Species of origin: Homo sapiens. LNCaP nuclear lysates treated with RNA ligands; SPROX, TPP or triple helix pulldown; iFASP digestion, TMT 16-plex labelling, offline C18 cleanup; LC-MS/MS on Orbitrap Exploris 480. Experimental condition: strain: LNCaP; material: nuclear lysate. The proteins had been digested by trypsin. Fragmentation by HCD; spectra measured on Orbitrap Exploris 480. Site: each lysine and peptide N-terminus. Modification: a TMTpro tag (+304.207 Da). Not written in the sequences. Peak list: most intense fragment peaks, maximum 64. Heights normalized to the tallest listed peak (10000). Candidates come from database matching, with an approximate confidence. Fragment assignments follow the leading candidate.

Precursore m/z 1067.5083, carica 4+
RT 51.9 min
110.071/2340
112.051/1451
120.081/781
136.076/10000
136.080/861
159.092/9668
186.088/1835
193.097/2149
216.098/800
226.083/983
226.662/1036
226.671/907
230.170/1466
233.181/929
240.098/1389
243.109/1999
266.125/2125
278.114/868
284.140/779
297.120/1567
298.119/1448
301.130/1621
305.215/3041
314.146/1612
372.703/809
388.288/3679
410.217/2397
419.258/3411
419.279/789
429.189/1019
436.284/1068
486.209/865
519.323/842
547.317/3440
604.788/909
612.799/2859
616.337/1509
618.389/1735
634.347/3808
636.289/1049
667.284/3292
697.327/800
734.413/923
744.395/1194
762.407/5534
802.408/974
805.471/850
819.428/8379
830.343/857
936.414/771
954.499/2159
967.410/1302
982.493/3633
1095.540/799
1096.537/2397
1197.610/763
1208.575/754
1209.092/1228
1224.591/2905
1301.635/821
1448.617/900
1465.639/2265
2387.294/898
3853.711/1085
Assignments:
667.284	y5
830.343	y6
967.410	y7
1465.639	y11
1208.575	y16(2+)
419.258	b1
547.317	b2
634.347	b3
762.407	b4
819.428	b5
982.493	b6
1096.537	b7
1224.591	b8
1448.617	y11-NH3
616.337	b3-H2O
744.395	b4-H2O
802.408	b5-NH3
519.323	a2
734.413	a4
954.499	a6
186.088	QG internal
216.098	QS internal
243.109	NQ internal
266.125	QH internal
278.114	YN internal
284.140	PW internal
301.130	HY internal
314.146	QQG internal
429.189	NQW internal
486.209	YHQG internal
618.389	GQK internal
636.289	PWSQH internal
110.071	H immonium
120.081	F immonium
136.076	Y immonium
159.092	W immonium
305.215	tag ion
Proposed sequence: NQSQGYNQWQQGQFWGQKPWSQHYHQGYY (prob. 90%)
Formula: C184[13C]14H266N50[15N]4O53
Theoretical neutral mass: 4266.0130 Da
Precursor error: -2.1 ppm
Intensity explained: 73%
Bond coverage: 13 of 28
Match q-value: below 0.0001
Protein match: Heterogeneous nuclear ribonucleoprotein U (HNRNPU, Q00839)
Protein's organism: Homo sapiens